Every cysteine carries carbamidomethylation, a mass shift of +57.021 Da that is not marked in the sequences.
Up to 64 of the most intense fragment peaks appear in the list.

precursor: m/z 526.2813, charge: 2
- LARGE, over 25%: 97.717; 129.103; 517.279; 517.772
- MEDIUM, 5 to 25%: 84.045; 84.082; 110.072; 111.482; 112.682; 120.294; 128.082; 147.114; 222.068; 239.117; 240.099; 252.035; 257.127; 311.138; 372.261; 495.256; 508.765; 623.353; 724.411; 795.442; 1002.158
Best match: QQATKGYGAK, probability 0.99
Molecular formula: C45H74N14O15; Calculated monoisotopic mass: 1050.5458 Da; Precursor error: +2.1 ppm; Intensity explained: 72%; Backbone bonds with an ion: 5 of 9; Neutral mass: 1050.548 Da; Order taken from the database: G6-A9
Ions assigned: 147.11 = y1 | 495.26 = y5 | 623.35 = y6 | 724.41 = y7 | 795.44 = y8 | 257.13 = b2 | 129.10 = y1-H2O | 239.12 = b2-H2O | 240.10 = b2-NH3 | 311.14 = b3-NH3 | 517.28 = prec-H2O++ | 517.77 = prec-NH3++ | 84.05 = Imm-Q-NH3 | 84.08 = Imm-K-NH3

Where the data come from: The biological material was derived from Staphylococcus aureus. Recorded for this sample: material: cytoplasmic proteins; method: label-free nanoLC-MS/MS. Proteins were digested with trypsin.